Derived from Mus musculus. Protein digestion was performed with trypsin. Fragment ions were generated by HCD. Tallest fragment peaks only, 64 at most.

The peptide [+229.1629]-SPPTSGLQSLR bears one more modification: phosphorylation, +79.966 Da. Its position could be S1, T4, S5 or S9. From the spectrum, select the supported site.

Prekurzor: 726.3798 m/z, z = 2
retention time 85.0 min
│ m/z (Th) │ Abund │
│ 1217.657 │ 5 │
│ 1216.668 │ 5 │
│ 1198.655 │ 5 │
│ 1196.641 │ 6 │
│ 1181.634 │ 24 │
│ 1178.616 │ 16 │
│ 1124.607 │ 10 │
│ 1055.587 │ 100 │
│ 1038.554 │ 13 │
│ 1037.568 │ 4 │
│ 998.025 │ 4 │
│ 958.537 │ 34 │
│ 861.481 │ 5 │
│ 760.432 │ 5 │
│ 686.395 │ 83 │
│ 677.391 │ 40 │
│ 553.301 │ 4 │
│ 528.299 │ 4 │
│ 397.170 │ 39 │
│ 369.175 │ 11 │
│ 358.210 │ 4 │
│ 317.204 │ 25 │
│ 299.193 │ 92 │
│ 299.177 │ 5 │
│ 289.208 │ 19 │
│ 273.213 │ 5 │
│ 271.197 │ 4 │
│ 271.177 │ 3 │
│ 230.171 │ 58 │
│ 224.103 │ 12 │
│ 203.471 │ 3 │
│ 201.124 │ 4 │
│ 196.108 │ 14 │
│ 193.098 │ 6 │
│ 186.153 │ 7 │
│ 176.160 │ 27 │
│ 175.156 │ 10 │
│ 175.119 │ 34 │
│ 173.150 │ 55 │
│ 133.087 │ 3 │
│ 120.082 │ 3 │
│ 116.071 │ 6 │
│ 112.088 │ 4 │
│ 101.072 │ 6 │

b1 at 397.170, y9 at 958.537 and y10 at 1055.587 can be explained by S1 but not by T4. The fragment evidence, b1 at 397.170, y9 at 958.537 and y10 at 1055.587, agrees with S1 but not with S5. S1 accounts for b1 at 397.170, y9 at 958.537 and y10 at 1055.587, which S9 cannot do. Result: site S1, [+229.1629]-S[+79.9663]PPTSGLQSLR.

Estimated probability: 99%
Fragment assignments: 101.072 Imm-Q; 112.088 Imm-R-NH3; 175.119 y1; 230.171 whole tag; 271.177 y2-NH3; 358.210 y3-NH3; 369.175 a1; 397.170 b1; 528.299 y10²⁺; 553.301 int. PPTSGL; 677.391 precursor-H3PO4²⁺; 760.432 y7; 861.481 y8; 958.537 y9; 1037.568 y10-H2O; 1038.554 y10-NH3; 1055.587 y10